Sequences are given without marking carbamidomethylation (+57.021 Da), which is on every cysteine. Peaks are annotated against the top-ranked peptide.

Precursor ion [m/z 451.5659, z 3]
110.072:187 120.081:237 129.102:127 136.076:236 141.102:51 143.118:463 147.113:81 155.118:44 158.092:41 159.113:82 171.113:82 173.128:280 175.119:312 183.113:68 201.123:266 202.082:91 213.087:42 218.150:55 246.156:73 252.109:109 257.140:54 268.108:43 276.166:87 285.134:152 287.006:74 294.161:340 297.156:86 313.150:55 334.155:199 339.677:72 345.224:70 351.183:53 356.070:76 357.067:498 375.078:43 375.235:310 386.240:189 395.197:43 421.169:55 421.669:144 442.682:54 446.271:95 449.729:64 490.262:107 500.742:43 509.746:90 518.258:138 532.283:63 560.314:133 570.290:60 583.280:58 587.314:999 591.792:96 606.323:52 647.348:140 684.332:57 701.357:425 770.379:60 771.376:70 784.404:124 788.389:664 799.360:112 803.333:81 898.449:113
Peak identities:
175.12 → y1 +R
246.16 → y2 +A
345.22 → y3 +V
446.27 → y4 +T
560.31 → y5 +N
647.35 → y6 +S
784.40 → y7 +H
898.45 → y8 +N
449.73 → y8^2+
518.26 → y9^2+ +H
591.79 → y10^2+ +F
171.11 → b2 +GL
158.09 → y1-NH3
509.75 → y9-NH3^2+
583.28 → y10-NH3^2+
143.12 → a2
110.07 → imm. H
120.08 → imm. F
Best candidate: GLFHNHSNTVAR, 0.99
Chemical formula: C58H89N21O17; Monoisotopic mass: 1351.6745 Da; Mass error: +1.0 ppm; Share of listed intensity explained: 27%; Cleavages seen: 10 of 11; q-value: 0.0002; Organism: Phaffia rhodozyma

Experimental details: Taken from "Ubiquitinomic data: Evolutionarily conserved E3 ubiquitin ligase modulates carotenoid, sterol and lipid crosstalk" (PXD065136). The sample comes from Phaffia rhodozyma. Conditions of this sample: strain: CBS 6938; genotype: wild type; material: cells; time: 12 h culture; extract: K-ε-GG ubiquitin remnant peptide enrichment. The protein sample was treated with trypsin for digestion. MS/MS on Q Exactive HF-X, fragmentation by HCD.